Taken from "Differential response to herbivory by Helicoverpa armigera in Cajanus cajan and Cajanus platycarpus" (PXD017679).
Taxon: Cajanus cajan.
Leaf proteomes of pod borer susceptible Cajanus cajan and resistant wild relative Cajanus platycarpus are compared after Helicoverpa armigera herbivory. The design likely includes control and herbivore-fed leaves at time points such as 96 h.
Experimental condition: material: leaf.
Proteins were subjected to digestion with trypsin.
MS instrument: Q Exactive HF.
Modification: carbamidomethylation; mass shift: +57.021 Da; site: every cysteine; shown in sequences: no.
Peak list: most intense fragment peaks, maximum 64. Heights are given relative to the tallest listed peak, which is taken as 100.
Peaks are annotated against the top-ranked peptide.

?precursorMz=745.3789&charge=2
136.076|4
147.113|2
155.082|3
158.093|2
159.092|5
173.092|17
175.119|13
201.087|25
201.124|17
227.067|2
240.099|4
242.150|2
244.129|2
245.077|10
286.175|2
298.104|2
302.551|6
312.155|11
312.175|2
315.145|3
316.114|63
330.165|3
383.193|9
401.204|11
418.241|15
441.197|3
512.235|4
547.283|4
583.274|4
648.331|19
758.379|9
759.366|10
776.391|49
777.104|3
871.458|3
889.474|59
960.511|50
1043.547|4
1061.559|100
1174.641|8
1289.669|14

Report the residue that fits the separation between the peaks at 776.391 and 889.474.
The two peaks differ by 113.083; this matches leucine or isoleucine (L/I), residue mass 113.084.

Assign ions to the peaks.
175.119 y1
776.391 y7
889.474 y8
960.511 y9
1061.559 y10
1174.641 y11
1289.669 y12
201.087 b2
316.114 b3
158.093 y1-NH3
758.379 y7-H2O
759.366 y7-NH3
871.458 y8-H2O
1043.547 y10-H2O
298.104 b3-H2O
512.235 b5-H2O
583.274 b6-H2O
173.092 a2
227.067 internal-ED-H2O
245.077 internal-ED
286.175 internal-LTA
312.155 internal-DLT-H2O
330.165 internal-DLT
401.204 internal-DLTA

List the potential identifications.
1) AEDLTAINTESAVR 99%

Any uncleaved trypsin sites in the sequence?
None were missed.